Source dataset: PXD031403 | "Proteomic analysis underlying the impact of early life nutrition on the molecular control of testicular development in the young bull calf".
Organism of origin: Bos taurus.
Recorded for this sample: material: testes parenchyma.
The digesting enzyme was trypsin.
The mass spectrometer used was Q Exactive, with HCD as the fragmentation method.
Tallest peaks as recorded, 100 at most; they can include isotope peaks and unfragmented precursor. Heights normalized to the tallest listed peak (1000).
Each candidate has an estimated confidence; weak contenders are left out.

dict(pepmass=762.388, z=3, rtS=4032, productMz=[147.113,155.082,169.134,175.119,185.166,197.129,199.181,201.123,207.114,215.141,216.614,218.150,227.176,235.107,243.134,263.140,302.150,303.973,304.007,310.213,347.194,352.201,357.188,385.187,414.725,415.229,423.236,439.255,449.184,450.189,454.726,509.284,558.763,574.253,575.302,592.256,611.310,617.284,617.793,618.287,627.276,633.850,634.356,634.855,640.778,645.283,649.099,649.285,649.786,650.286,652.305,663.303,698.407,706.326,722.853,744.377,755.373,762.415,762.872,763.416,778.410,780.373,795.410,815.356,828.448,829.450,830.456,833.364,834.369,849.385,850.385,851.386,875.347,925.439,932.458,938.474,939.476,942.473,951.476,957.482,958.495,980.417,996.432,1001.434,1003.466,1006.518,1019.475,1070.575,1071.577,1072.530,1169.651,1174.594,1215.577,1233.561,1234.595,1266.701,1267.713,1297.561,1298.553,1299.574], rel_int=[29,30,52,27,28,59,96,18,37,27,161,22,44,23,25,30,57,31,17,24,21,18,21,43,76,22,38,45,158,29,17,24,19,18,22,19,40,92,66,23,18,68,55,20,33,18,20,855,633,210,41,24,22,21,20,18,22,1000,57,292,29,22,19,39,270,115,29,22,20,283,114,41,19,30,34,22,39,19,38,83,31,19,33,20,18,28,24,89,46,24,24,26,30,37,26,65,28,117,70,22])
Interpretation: SSTSQTASTPAPVIEPAEAIEAK (prob. 0.90)
Modifications: none | Formula: C97H161N25O38 | Calculated mass: 2284.1434 Da | Bond coverage: 10 of 22 | Protein match: Nucleoprotein TPR (TPR, A0AAA9T4R9) | Taxon: Bos taurus
Fragment ions: 147.11 = y1, 201.12 = y2-NH3, 218.15 = y2, 310.21 = internal-PVI, 347.19 = y3, 414.73 = y8^2, 415.23 = y8^2 13C, 439.26 = internal-PVIE, 574.25 = b6-H2O, 592.26 = b6, 633.85 = y12^2, 634.36 = y12^2 13C, 634.86 = y12^2 13C2, 645.28 = b7-H2O, 663.30 = b7, 828.45 = y8, 829.45 = y8 13C, 830.46 = y8 13C2, 833.36 = b9-H2O, 834.37 = b9-H2O 13C, 939.48 = y9-H2O, 957.48 = y9, 1001.43 = b11-H2O, 1019.48 = b11, 1070.58 = y10, 1071.58 = y10 13C, 1169.65 = y11, 1215.58 = b13, 1266.70 = y12, 1267.71 = y12 13C